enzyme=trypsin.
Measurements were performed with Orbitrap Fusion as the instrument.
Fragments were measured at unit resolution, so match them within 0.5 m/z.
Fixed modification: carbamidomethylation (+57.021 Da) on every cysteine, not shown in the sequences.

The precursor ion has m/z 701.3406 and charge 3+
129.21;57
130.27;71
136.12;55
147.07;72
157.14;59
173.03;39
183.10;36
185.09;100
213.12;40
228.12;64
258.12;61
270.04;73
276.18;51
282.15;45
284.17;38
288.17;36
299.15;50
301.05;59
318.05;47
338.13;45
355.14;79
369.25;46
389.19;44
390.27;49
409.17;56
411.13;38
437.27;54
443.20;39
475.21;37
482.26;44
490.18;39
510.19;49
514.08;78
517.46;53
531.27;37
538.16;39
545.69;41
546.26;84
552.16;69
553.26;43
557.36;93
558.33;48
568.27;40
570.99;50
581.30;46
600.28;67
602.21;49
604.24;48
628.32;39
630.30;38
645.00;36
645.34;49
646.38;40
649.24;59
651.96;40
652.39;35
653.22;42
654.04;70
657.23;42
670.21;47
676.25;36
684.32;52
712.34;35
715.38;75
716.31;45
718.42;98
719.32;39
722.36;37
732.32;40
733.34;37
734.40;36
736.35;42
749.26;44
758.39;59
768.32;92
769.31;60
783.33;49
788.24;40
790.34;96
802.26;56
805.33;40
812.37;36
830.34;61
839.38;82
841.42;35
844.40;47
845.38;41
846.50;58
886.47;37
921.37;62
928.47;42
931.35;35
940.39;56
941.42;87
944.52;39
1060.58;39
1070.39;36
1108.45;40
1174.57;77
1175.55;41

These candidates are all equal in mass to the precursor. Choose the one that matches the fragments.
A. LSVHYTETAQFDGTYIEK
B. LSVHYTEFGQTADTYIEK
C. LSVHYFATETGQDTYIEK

(B)

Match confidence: firm, 99%
Explained peaks:
- 136.12: immonium Y
- 147.07: y1
- 276.18: y2
- 389.19: y3
- 437.27: b4
- 552.16: y4
- 600.28: b5
- 653.22: y5
- 768.32: y6
- 830.34: b7
- 839.38: y7
- 940.39: y8